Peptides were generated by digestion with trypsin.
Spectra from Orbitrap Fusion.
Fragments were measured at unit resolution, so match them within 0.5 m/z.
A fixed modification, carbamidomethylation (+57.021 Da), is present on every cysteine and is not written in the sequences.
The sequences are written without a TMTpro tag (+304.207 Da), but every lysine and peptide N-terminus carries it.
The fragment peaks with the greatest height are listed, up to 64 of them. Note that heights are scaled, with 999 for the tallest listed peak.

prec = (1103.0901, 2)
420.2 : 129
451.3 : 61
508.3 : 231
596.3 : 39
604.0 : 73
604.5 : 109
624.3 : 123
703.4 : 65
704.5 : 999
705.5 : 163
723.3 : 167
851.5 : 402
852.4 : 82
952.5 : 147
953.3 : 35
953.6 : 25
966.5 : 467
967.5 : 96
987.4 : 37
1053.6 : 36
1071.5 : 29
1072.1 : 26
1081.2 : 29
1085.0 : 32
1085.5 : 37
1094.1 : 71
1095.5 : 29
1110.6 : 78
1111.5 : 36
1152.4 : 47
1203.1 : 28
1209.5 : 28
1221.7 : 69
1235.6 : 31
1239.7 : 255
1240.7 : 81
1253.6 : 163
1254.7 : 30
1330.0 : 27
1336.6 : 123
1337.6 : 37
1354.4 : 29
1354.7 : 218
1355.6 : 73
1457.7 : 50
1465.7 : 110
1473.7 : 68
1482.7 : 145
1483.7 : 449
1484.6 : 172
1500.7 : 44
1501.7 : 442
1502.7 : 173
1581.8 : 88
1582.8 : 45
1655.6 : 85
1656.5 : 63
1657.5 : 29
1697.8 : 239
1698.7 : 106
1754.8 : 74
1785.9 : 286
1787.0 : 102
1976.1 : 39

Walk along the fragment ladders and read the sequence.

The precursor, m/z 1103.0901 with charge state 2+, has neutral mass 2204.166 Da.

y ions read from the C-terminal end; the starting point is water plus a proton (19.018):
y1 451.3: +432.3 = K(+304.21)
y2 508.3: +57.0 = G
y4 704.5: +196.2 = tentatively P + V, order unknown
y6 952.5: +248.0 = tentatively F + T, or M(+15.99) + T, order unknown
y7 1053.6: +101.1 = T
y8 1110.6: +57.0 = G
y9 1239.7: +129.1 = E
y10 1354.7: +115.0 = D
y11 1482.7: +128.0 = Q
y12 1581.8: +99.1 = V
y14 1785.9: +204.1 = tentatively F + G, or G + M(+15.99), order unknown
From: last y ion; to: whole peptide (MH+); difference: 419.3 = D with the terminal +304.21

Take a proton (1.007) as the start and read the b series from the N-terminus:
b1 420.2: +419.2 = D with the terminal +304.21
b3 624.3: +204.1 = tentatively F + G, or G + M(+15.99), order unknown
b4 723.3: +99.0 = V
b6 966.5: +243.2 = tentatively D + Q, or E + N, or G + W, or R + S, order unknown
b7 1095.5: +129.0 = E
b8 1152.4: +56.9 = G
b9 1253.6: +101.2 = T
b11 1501.7: +248.1 = tentatively F + T, or M(+15.99) + T, order unknown
b13 1697.8: +196.1 = tentatively P + V, order unknown
b14 1754.8: +57.0 = G
End of the b ladder to MH+ - H2O: 432.4 = K(+304.21)

Partial sequence: D<gap 204.1>VQDEGT<gap 248.1><gap 196.1>GK.

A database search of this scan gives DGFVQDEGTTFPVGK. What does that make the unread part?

204.1 Da is GF, whose residues add up to 204.090.
248.1 Da is TF, whose residues add up to 248.116.
196.1 Da is PV, whose residues add up to 196.121.
Peptide mass: 2204.161 Da (calculated).

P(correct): 99%
Fragment matches:
451.3  y(1)
508.3  y(2)
704.5  y(4)
952.5  y(6)
1053.6  y(7)
1110.6  y(8)
1239.7  y(9)
1354.7  y(10)
1482.7  y(11)
1581.8  y(12)
1785.9  y(14)
420.2  b(1)
624.3  b(3)
723.3  b(4)
966.5  b(6)
1095.5  b(7)
1152.4  b(8)
1253.6  b(9)
1501.7  b(11)
1697.8  b(13)
1754.8  b(14)
1221.7  y(9)-H2O
1465.7  y(11)-NH3
1235.6  b(9)-H2O
1336.6  b(10)-H2O
1483.7  b(11)-H2O
596.3  a(3)
1473.7  a(11)
851.5  y(5) or b(5)
1094.1  p-H2O^2+
953.3  y(6) isotope
967.5  b(6) isotope
1111.5  y(8) isotope
1240.7  y(9) isotope
1254.7  b(9) isotope
1355.6  y(10) isotope
1484.6  b(11)-H2O isotope
1502.7  b(11) isotope
1582.8  y(12) isotope
1698.7  b(13) isotope
1787.0  y(14) isotope